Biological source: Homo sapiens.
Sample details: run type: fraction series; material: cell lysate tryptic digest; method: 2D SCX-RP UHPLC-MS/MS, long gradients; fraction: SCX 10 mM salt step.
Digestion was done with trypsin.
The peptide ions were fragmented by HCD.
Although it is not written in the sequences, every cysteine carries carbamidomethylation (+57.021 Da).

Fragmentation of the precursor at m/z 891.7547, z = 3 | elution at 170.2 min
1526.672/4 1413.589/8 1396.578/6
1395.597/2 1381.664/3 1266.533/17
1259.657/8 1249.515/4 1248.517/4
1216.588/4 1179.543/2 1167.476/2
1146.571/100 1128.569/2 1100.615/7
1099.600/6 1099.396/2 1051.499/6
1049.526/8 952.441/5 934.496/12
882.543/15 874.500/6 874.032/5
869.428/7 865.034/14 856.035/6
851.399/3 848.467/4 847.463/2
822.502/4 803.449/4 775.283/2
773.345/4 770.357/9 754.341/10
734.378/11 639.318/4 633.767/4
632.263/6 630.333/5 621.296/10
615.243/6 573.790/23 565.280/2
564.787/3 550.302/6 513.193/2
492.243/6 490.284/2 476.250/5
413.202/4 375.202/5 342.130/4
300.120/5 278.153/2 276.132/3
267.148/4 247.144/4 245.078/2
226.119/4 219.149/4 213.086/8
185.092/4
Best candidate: VFQTYDPEDNGFIPDSLLEDVMK selected as M+1
How sure: probable, 90%
Competing matches: -
Chemical formula: C120H178N26O41S
Monoisotopic mass: 2671.2364 Da
Explained intensity: 68%
Backbone bonds with an ion: 16 of 22
Protein match: Ubiquitin carboxyl-terminal hydrolase MINDY-3 (MINDY3, Q9H8M7)
Organism: Homo sapiens
Observed mass: 2672.242 Da (M+1 peak)
Identified fragments:
internal DP-CO 185.092
internal DP 213.086
a2 219.149
internal ED 245.078
b2 247.144
internal FQ 276.132
y2 278.153
internal PDS 300.120
internal DPE 342.130
b3 375.202
internal IPDS 413.202
b4 476.250
y4 492.243
internal PEDNG 513.193
y10-H2O^2 564.787
y10-NH3^2 565.280
y10^2 573.790
y5 621.296
y11^2 630.333
b5 639.318
y6 734.378
b6 754.341
y7 847.463
y7 iso1 848.467
b7 851.399
y8 934.496
y9 1049.526
y10-H2O 1128.569
y10 1146.571
b11-H2O 1248.517
b11-NH3 1249.515
y11 1259.657
b11 1266.533
b12-H2O 1395.597
b12-NH3 1396.578
b12 1413.589
b13 1526.672